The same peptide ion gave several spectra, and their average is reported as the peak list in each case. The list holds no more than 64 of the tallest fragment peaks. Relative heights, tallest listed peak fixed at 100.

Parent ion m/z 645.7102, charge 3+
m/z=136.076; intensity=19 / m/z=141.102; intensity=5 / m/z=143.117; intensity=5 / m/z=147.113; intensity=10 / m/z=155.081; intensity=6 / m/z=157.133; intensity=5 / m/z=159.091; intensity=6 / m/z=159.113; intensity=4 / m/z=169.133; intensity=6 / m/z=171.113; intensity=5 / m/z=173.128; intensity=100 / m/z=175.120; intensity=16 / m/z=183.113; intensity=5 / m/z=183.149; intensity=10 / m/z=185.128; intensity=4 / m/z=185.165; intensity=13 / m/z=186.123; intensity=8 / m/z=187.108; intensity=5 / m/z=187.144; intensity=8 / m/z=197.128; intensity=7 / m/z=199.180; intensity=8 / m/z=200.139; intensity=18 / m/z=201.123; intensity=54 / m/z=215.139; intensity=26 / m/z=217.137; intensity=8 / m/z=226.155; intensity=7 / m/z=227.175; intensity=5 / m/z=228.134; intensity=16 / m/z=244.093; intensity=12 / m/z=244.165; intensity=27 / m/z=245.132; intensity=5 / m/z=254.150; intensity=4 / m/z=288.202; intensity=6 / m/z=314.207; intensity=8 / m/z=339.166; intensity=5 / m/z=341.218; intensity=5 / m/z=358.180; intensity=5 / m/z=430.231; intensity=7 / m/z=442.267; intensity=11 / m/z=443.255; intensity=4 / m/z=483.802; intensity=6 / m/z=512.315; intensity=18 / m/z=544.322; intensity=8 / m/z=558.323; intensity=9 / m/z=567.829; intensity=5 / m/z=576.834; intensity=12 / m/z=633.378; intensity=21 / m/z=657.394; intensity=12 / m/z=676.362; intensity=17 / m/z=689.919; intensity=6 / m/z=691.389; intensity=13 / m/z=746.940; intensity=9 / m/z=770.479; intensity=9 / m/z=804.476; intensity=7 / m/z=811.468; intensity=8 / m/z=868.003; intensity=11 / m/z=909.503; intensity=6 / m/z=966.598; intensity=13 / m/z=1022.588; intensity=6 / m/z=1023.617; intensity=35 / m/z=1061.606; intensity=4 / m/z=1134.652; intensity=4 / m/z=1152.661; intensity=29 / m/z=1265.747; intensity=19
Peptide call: TVLENIIEGPVIVKGEPK
Chance of being right: 0.99
Modifications: none; Monoisotopic mass: 1934.1088 Da; Protein's organism: Escherichia coli; Residues the ladder does not order: T1-V2, P10-V11
Peak assignments: {"y1 +K": 147.11, "y2 +P": 244.17, "y3++ +E": 187.11, "y4 +G": 430.23, "y5 +K": 558.32, "y6 +V": 657.39, "y7 +I": 770.48, "y9 +PV": 966.60, "y9++": 483.80, "y10 +G": 1023.62, "y10++": 512.32, "y11 +E": 1152.66, "y11++": 576.83, "y12 +I": 1265.75, "y12++": 633.38, "y13++ +I": 689.92, "y14++ +N": 746.94, "y15++ +E": 811.47, "y16++ +L": 868.00, "b2 +TV": 201.12, "b3 +L": 314.21, "y2-H2O": 226.16, "y11-H2O": 1134.65, "y11-H2O++": 567.83, "b2-H2O": 183.11, "a2": 173.13, "int. GP": 155.08, "int. PV-CO": 169.13, "int. KG": 186.12, "int. PV": 197.13, "int. II-CO": 199.18, "int. NI-CO": 200.14, "int. II": 227.18, "int. NI": 228.13, "int. EN": 244.09, "int. GPV": 254.15, "int. NII": 341.22}

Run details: organism=Escherichia coli. How were the ions fragmented? By HCD.